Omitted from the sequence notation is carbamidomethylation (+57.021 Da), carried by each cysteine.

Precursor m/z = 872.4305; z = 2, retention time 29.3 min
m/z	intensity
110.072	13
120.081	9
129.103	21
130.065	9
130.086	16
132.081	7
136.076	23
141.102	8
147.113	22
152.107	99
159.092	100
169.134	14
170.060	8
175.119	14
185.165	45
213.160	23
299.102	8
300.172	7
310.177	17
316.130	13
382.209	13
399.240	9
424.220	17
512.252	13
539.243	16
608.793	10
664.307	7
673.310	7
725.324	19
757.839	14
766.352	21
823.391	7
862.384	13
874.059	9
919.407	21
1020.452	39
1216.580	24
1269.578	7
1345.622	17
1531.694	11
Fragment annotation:
  110.072 immonium H
  129.103 y1-H2O
  130.086 y1-NH3
  136.076 immonium Y
  147.113 y1
  159.092 immonium W
  185.165 a2
  213.160 b2
  300.172 int LW
  310.177 y2
  316.130 int WE
  399.240 b3
  424.220 y3
  512.252 int WEK[+68.0262]
  539.243 y4
  608.793 y9 2+
  664.307 y10-H2O 2+
  673.310 y10 2+
  725.324 y5
  757.839 y11-NH3 2+
  766.352 y11 2+
  862.384 y6
  919.407 y7
  1020.452 y8
  1216.580 y9
  1345.622 y10
  1531.694 y11
Top candidate: VLWEK[+68.0262]TGHWDNYK
Chance of being right: 0.99
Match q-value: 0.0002
Source protein: Threonine--tRNA ligase (thrS, Q8XE27)
Protein's organism: Escherichia coli
Order not shown by the fragments: V1-L2

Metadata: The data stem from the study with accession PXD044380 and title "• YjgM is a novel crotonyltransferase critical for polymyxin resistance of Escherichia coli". organism=Escherichia coli. The study asks whether lysine crotonylation occurs in Escherichia coli and how the crotonyltransferase YjgM affects polymyxin resistance through crotonylation of PmrA. Crotonylated peptides were enriched from whole-cell protein digests and analysed by LC-MS/MS. Only one wild-type run is deposited here. Recorded for this sample: material: whole-cell protein; genotype: wild type; extract: crotonyl-lysine peptide enrichment. The protease here was trypsin. Instrument and fragmentation method: Q Exactive, HCD.